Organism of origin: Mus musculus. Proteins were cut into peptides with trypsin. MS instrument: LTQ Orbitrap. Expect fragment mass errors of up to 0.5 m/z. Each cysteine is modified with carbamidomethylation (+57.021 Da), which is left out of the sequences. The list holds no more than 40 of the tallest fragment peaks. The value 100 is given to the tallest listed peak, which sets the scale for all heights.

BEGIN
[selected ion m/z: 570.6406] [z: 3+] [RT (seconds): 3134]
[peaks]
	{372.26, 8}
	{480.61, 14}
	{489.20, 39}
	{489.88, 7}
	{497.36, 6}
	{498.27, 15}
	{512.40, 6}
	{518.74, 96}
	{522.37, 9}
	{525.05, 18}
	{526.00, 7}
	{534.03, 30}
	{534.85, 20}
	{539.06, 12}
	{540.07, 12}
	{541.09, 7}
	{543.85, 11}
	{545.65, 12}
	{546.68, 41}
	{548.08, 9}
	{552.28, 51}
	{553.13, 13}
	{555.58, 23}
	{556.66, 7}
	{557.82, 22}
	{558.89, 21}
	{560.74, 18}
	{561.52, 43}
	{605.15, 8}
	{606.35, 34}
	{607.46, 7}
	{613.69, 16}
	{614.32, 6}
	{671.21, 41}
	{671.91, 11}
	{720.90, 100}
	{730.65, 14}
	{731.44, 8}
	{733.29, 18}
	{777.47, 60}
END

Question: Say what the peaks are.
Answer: 606.35 (y5), 372.26 (y6++), 489.20 (y8++), 546.68 (y9++), 613.69 (y10++), 671.21 (y11++), 720.90 (y12++), 777.47 (y13++), 518.74 (y13+++), 733.29 (b7), 543.85 (b10-H2O++), 607.46 (y5 isotope)

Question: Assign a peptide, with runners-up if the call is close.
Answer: GVIVDK(+6)DFSHPQMPK(+6)
Match probability: 99%
Competing matches: none found

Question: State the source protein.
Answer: T-complex protein 1 subunit epsilon (Cct5, P80316), residues 227 to 241.

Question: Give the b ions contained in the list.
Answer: b7.